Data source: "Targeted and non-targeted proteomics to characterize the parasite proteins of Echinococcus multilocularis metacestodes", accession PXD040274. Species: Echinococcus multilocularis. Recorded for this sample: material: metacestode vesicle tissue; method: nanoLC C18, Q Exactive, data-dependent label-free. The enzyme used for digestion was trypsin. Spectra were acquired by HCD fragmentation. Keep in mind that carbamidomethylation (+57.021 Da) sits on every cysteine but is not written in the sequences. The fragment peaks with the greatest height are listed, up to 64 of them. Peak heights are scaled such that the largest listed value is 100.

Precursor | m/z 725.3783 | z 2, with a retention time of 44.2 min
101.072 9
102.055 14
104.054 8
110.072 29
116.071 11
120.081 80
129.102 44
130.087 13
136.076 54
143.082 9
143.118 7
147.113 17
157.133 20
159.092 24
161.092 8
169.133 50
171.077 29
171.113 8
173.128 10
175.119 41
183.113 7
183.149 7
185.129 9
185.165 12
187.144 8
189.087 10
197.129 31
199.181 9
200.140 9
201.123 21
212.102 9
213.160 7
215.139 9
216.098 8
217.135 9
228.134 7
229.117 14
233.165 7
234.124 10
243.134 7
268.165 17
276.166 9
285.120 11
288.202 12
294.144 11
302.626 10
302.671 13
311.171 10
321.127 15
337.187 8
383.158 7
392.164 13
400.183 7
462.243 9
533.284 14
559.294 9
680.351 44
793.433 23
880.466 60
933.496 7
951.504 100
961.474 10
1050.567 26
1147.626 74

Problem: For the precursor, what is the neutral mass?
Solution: That works out to 1448.742 Da: (m/z − 1.00728) × 2.

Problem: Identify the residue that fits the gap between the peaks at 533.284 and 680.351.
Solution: The gap comes to 147.067. The residue that fits is phenylalanine (F), residue mass 147.068.

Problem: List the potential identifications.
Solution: STNPVASIFAWTR
Estimated confidence: 99%

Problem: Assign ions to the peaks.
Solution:
* 951.504 = y8
* 120.081 = imm F
* 1147.626 = y10
* 880.466 = y7
* 169.133 = internal-PV-CO
* 680.351 = y5
* 175.119 = y1
* 197.129 = internal-PV
* 171.077 = b2-H2O
* 1050.567 = y9
* 159.092 = imm W
* 793.433 = y6
* 201.123 = internal-SI
* 268.165 = internal-PVA
* 533.284 = y4
* 285.120 = b3-H2O
* 189.087 = b2
* 173.128 = internal-SI-CO
* 311.171 = internal-NPV
* 212.102 = internal-NP
* 276.166 = y2
* 462.243 = y3
* 171.113 = internal-VA
* 161.092 = a2
* 216.098 = internal-TN
* 143.118 = internal-VA-CO
* 933.496 = y8-H2O
* 400.183 = b4
* 183.113 = internal-SI-H2O
* 383.158 = b4-NH3

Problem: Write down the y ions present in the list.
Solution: y1, y2, y3, y4, y5, y6, y7, y8, y9 and y10.

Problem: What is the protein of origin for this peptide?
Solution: Isocitrate dehydrogenase [NADP] (EmuJ_001068500, A0A068YDW6), residues 336 to 348.

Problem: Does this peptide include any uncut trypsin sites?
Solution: No missed sites.

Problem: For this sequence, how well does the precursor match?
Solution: m/z calculated: 725.3779. Resulting error: +0.6 ppm.